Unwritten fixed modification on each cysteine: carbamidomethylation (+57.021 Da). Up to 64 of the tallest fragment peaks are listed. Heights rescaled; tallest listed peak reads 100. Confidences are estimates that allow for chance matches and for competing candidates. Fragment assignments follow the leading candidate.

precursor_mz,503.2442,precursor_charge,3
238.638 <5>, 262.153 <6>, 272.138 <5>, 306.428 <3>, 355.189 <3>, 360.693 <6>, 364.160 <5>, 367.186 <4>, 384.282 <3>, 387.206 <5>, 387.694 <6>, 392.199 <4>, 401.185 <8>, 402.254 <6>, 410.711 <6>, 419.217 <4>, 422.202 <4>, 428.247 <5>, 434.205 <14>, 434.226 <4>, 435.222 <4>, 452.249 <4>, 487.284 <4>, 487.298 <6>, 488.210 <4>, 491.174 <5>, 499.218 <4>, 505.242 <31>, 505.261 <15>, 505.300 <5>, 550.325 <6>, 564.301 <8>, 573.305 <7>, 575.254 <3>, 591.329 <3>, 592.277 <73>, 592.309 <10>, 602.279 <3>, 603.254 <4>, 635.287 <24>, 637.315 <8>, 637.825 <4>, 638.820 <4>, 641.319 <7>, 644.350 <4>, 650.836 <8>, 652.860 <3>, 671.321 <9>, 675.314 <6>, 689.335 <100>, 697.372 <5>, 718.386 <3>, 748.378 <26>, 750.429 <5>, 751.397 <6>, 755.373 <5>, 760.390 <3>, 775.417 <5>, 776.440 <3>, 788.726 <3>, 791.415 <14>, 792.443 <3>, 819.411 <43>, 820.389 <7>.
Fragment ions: 272.14 -> y2-H2O, 401.19 -> internal ERD, 434.21 -> y4, 505.24 -> y5, 575.25 -> y6-NH3, 592.28 -> y6, 635.29 -> b5, 637.32 -> y12++, 671.32 -> y7-H2O, 689.34 -> y7, 748.38 -> b6, 791.42 -> a7, 819.41 -> b7
Call: SFERDIAPSAGSDR
Certainty: very likely
Elemental formula: C62H98N20O24
Monoisotopic mass: 1506.7063 Da
Mass error: +3.0 ppm
Bond coverage: 7 of 13
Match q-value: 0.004
Precursor neutral mass: 1506.711 Da

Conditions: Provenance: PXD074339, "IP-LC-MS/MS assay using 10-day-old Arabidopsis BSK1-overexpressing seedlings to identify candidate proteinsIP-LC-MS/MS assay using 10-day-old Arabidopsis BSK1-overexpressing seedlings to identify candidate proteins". Species of origin: Arabidopsis thaliana. Proteolysis: trypsin. Spectra were recorded on timsTOF Pro using CID fragmentation.